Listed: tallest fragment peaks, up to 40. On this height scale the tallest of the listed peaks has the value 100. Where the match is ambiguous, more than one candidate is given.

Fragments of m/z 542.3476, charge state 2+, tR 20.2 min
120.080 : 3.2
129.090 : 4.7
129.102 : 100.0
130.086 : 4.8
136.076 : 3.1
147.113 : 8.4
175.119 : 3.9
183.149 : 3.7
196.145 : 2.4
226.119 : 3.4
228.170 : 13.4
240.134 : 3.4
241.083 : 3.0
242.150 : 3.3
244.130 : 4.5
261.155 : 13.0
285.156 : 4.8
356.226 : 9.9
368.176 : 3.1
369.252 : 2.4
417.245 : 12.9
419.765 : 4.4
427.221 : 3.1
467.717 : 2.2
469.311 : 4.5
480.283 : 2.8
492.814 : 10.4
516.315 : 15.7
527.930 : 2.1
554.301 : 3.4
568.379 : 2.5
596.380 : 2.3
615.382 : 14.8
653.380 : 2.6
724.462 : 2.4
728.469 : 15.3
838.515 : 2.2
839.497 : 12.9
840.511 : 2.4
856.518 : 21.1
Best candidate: VKQIVVGVNK (99%)
Calculated mass: 1082.6812 Da
Share of listed intensity explained: 80%
Peptide ends: one end was not made by the enzyme
Explained peaks:
| m/z | ion |
|---|---|
| 129.102 | y1-H2O |
| 130.086 | y1-NH3 |
| 147.113 | y1 |
| 228.170 | b2 |
| 242.150 | QI internal |
| 244.130 | y2-NH3 |
| 261.155 | y2 |
| 356.226 | b3 |
| 369.252 | IVVG internal |
| 417.245 | y4 |
| 469.311 | b4 |
| 492.814 | y9++ |
| 516.315 | y5 |
| 568.379 | b5 |
| 615.382 | y6 |
| 724.462 | b7 |
| 728.469 | y7 |
| 839.497 | y8-NH3 |
| 856.518 | y8 |

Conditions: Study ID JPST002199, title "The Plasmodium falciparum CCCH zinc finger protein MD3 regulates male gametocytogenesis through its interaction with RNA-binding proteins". Experimental condition: organism: Plasmodium falciparum. Enzymatic digestion was performed using trypsin. The technique used to fragment the peptides was HCD.